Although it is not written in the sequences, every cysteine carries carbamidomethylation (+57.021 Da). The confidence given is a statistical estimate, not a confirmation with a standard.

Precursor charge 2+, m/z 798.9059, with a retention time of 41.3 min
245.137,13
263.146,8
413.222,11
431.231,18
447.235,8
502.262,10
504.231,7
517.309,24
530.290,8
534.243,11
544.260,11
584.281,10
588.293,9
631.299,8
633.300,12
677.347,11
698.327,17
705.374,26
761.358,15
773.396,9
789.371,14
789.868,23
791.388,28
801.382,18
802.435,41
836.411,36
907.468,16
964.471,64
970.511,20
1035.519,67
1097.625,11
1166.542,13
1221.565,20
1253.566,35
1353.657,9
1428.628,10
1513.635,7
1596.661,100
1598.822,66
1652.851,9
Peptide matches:
  MLVSMAGAMSTAEIGK: 90%
Error: +15.7 ppm
Bond coverage: 7 of 15
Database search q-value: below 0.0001
Order not shown by the fragments: M1-V3, S10-K16
Marked peaks:
705.374,y7
836.411,y8
907.468,y9
964.471,y10
1035.519,y11
1166.542,y12
1253.566,y13
431.231,b4
633.300,b6
761.358,b8
413.222,b4-18
544.260,b5-18
789.868,parent-18^2+

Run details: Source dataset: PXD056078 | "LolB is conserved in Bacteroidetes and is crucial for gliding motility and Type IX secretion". Sample from Flavobacterium johnsoniae. The proteins were cleaved with trypsin. Data were collected on timsTOF Pro.